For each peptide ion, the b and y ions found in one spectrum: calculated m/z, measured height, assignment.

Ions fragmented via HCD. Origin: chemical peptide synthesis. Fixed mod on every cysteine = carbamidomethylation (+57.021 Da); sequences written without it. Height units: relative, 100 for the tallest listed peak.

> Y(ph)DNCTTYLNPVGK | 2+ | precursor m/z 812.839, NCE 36
147.113 ... 15 y1
204.134 ... 46 y2
303.203 ... 8 y3
359.064 ... 16 b2
400.255 ... 100 y4
473.107 ... 12 b3
514.298 ... 28 y5
627.382 ... 15 y6
633.137 ... 9 b4
790.446 ... 14 y7
891.493 ... 20 y8
992.541 ... 14 y9

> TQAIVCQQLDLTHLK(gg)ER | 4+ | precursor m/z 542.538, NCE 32
175.119 ... 12 y1
230.114 ... 48 b2
301.151 ... 78 b3
304.162 ... 13 y2
398.725 ... 34 y5++
414.235 ... 71 b4
449.249 ... 27 y6++
505.791 ... 35 y7++
513.303 ... 45 b5
546.299 ... 38 y3
552.283 ... 6 y12+++
563.304 ... 81 y8++
585.305 ... 2 y13+++
619.846 ... 100 y9++
659.383 ... 53 y4
673.334 ... 11 b6
683.875 ... 28 y10++
747.905 ... 10 y11++
796.442 ... 50 y5
801.392 ... 3 b7
827.920 ... 13 y12++
877.454 ... 9 y13++
897.490 ... 32 y6
929.451 ... 3 b8
1010.574 ... 13 y7
1125.601 ... 15 y8
1238.685 ... 6 y9

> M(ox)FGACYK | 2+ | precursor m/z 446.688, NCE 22
147.113 ... 9 y1
295.111 ... 22 b2
310.176 ... 12 y2
352.133 ... 4 b3
423.170 ... 2 b4
470.207 ... 19 y3
541.244 ... 21 y4
598.265 ... 100 y5
745.334 ... 25 y6

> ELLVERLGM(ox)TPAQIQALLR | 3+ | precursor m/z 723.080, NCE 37
175.119 ... 46 y1
243.134 ... 83 b2
288.203 ... 14 y2
356.218 ... 17 b3
401.287 ... 15 y3
455.286 ... 3 b4
472.324 ... 37 y4
505.311 ... 10 y9++
600.383 ... 85 y5
713.467 ... 81 y6
740.430 ... 10 b6
792.456 ... 3 y14++
841.525 ... 68 y7
848.459 ... 7 b15++
853.514 ... 3 b7
856.977 ... 24 y15++
906.512 ... 36 y16++
910.536 ... 10 b8
912.562 ... 53 y8
963.054 ... 41 y17++
1009.615 ... 100 y9
1057.571 ... 3 b9
1110.663 ... 12 y10
1158.619 ... 7 b10

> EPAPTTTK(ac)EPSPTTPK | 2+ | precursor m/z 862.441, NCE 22
244.166 ... 33 y2
298.140 ... 3 b3
345.213 ... 10 y3
543.314 ... 19 y5
630.346 ... 1 y6
698.336 ... 2 b7
713.875 ... 100 y13++
727.398 ... 59 y7
749.393 ... 33 y14++
797.920 ... 4 y15++
856.441 ... 30 y8
868.441 ... 1 b8
997.484 ... 5 b9
1026.547 ... 27 y9
1127.594 ... 22 y10
1228.642 ... 19 y11
1329.690 ... 2 y12
1426.742 ... 10 y13
1480.717 ... 3 b14
1497.780 ... 2 y14

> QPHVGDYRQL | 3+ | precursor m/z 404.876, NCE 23
132.102 ... 19 y1
260.137 ... 3 b5++
260.160 ... 3 y2
290.166 ... 6 y4++
347.680 ... 3 y5++
363.178 ... 17 b3
376.190 ... 5 y6++
416.262 ... 37 y3
425.725 ... 18 y7++
477.233 ... 9 b8++
494.254 ... 24 y8++
541.262 ... 8 b9++
542.780 ... 32 y9++
579.325 ... 69 y4
694.352 ... 35 y5
751.373 ... 100 y6
850.442 ... 17 y7
987.501 ... 1 y8

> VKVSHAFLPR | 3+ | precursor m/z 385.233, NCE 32
175.119 ... 15 y1
228.171 ... 5 b2
272.172 ... 27 y2
276.169 ... 4 b5++
370.714 ... 55 y6++
385.256 ... 25 y3
414.230 ... 37 y7++
463.764 ... 16 y8++
527.811 ... 22 y9++
532.324 ... 72 y4
551.330 ... 3 b5
603.361 ... 100 y5
622.367 ... 1 b6
740.420 ... 19 y6
827.452 ... 36 y7
926.521 ... 9 y8

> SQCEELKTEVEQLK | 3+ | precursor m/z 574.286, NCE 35
147.113 ... 52 y1
216.098 ... 75 b2
260.197 ... 49 y2
388.255 ... 13 y3
487.779 ... 22 y8++
517.298 ... 36 y4
544.322 ... 22 y9++
608.843 ... 7 y10++
616.366 ... 52 y5
673.364 ... 17 y11++
745.409 ... 35 y6
753.379 ... 100 y12++
846.457 ... 95 y7
974.552 ... 41 y8
1087.636 ... 18 y9
1216.678 ... 7 y10

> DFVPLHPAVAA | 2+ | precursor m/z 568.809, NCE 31
161.092 ... 12 y2
260.160 ... 2 y3
263.103 ... 100 b2
362.171 ... 9 b3
388.227 ... 4 y8++
428.250 ... 20 y5
437.761 ... 2 y9++
565.309 ... 7 y6
678.393 ... 1 y7
709.367 ... 4 b6
775.446 ... 82 y8
874.515 ... 11 y9
877.457 ... 3 b8
976.525 ... 5 b9
1047.562 ... 1 b10

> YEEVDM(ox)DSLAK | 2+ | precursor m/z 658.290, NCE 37
147.113 ... 22 y1
218.150 ... 31 y2
293.113 ... 100 b2
331.234 ... 15 y3
418.266 ... 37 y4
422.156 ... 24 b3
533.293 ... 20 y5
680.328 ... 15 y6
795.355 ... 28 y7
894.424 ... 13 y8
1023.466 ... 15 y9
1152.509 ... 4 y10

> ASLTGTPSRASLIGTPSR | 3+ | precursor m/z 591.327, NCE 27
159.076 ... 7 b2
175.119 ... 5 y1
272.160 ... 3 b3
315.682 ... 1 y6++
359.204 ... 4 y3
373.208 ... 11 b4
460.251 ... 3 y4
515.270 ... 2 b11++
517.273 ... 23 y5
531.277 ... 2 b6
571.812 ... 2 b12++
621.352 ... 53 y12++
630.357 ... 8 y6
671.875 ... 17 y13++
700.386 ... 89 y14++
743.441 ... 2 y7
750.910 ... 100 y15++
755.915 ... 4 b16++
807.452 ... 20 y16++
850.968 ... 3 y17++
901.510 ... 2 y9
1029.532 ... 2 b11
1142.616 ... 4 b12

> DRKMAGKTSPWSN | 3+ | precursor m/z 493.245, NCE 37
133.061 ... 100 y1
220.093 ... 44 y2
266.139 ... 1 b4++
272.135 ... 6 b2
301.658 ... 1 b5++
394.216 ... 10 b7++
400.230 ... 9 b3
444.740 ... 2 b8++
488.256 ... 30 b9++
503.225 ... 1 y4
531.271 ... 6 b4
536.782 ... 9 b10++
602.308 ... 7 b5
629.822 ... 4 b11++
659.329 ... 8 b6
673.338 ... 3 b12++
787.424 ... 12 b7
888.472 ... 3 b8
975.504 ... 7 b9

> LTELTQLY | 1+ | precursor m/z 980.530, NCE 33
182.081 ... 31 y1
215.139 ... 51 b2
295.165 ... 13 y2
344.182 ... 100 b3
423.224 ... 8 y3
457.266 ... 36 b4
524.271 ... 5 y4
558.313 ... 23 b5
686.372 ... 26 b6
799.456 ... 13 b7